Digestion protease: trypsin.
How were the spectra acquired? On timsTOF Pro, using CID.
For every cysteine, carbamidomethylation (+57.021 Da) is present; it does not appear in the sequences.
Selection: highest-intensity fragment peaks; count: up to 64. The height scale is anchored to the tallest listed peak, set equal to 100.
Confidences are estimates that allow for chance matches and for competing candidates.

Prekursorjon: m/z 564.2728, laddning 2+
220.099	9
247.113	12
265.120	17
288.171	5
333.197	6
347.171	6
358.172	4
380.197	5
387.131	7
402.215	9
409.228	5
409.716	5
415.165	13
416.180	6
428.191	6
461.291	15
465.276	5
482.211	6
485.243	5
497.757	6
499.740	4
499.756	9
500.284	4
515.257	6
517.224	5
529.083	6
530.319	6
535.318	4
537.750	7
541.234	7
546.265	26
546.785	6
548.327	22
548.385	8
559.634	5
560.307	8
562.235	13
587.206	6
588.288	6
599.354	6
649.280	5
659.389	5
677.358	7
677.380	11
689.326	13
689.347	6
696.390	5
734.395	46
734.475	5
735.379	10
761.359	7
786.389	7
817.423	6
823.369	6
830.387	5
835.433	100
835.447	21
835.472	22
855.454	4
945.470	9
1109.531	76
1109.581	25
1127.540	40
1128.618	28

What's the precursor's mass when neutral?
Applying (m/z − 1.00728) × 2 yields 1126.531 Da.

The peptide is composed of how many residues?
9 residues long.

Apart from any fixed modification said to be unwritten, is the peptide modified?
No modification to report.

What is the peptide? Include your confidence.
EYTGESKWK
ID confidence: 0.99

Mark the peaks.
333.197  y2+
461.291  y3+
548.327  y4+
677.358  y5+
734.395  y6+
835.433  y7+
499.756  y8++
530.319  y4-H2O+
817.423  y7-H2O+
409.716  y7-NH3++
482.211  b8-H2O++
265.120  a2+
1127.540  precursor+
402.215  int SKW